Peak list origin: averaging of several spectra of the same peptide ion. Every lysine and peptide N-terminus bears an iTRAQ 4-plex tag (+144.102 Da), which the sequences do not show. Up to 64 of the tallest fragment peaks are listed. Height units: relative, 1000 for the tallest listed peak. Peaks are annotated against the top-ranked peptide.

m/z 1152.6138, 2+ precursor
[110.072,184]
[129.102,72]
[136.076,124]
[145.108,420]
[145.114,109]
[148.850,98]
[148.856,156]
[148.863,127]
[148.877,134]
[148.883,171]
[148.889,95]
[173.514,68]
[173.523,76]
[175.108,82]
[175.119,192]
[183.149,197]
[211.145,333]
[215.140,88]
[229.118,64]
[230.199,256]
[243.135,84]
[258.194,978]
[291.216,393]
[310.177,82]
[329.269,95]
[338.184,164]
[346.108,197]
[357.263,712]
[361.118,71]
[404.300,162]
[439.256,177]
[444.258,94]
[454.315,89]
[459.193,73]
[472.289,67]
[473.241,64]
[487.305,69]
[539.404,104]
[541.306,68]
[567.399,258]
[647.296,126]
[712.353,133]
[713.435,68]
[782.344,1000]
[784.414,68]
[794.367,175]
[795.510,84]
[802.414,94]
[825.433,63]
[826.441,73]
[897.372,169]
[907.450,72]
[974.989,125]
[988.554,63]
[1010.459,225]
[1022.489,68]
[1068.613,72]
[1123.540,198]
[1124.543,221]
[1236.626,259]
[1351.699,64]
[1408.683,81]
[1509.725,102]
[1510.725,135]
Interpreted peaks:
| m/z | ion |
|---|---|
| 175.12 | y1 |
| 338.18 | y2 |
| 782.34 | y7 |
| 897.37 | y8 |
| 1010.46 | y9 |
| 1123.54 | y10 |
| 1236.63 | y11 |
| 1408.68 | y13 |
| 1509.73 | y14 |
| 258.19 | b1 |
| 357.26 | b2 |
| 454.32 | b3 |
| 567.40 | b4 |
| 795.51 | b6 |
| 1068.61 | b9 |
| 230.20 | a1 |
| 329.27 | a2 |
| 539.40 | a4 |
| 183.15 | int(PL-CO) |
| 211.15 | int(PL) |
| 229.12 | int(LD) |
| 439.26 | int(PLLD) |
| 136.08 | immonium Y |
| 145.11 | intact tag |
| 1124.54 | y10 isotope |
| 1510.73 | y14 isotope |
Likeliest peptide: LVPLLDTGDIIIDGGNSEYR, 99%
Cleavages seen: 13 of 19
Residues the ladder does not order: L5-D6, G8-D9, G14-E18

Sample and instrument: Species: Plasmodium falciparum. The fragmentation method was HCD.